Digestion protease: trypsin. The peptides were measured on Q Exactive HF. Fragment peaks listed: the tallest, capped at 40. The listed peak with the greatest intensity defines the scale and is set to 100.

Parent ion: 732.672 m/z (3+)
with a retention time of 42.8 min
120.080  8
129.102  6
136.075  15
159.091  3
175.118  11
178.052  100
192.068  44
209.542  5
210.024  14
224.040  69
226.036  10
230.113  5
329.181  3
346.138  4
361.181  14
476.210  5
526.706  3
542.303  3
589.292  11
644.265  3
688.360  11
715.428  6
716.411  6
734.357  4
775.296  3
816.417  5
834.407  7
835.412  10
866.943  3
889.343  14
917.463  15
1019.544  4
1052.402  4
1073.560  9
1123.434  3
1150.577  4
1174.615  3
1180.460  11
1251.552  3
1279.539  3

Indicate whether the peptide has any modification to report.
No, none to report.

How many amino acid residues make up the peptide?
Length: 20 residues.

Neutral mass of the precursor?
It comes to 2194.994 Da, via (m/z − 1.00728) × 3.

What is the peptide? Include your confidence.
DADRGEMNYAGVTQVLDGER
Match confidence: 99%

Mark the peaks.
Y immonium at 136.075, y(8) at 917.463, y(3) at 361.181, b(8) at 889.343, b(11) at 1180.460, y(5) at 589.292, y(1) at 175.118, y(6) at 688.360, y(10) at 1073.560, y(7) at 816.417, y(4) at 476.210, b(9) at 1052.402, b(10) at 1123.434, b(6) at 644.265, b(12) at 1279.539, b(7) at 775.296, b(9)(2+) at 526.706, internal VTQ at 329.181

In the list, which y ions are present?
y1, y3, y4, y5, y6, y7, y8 and y10.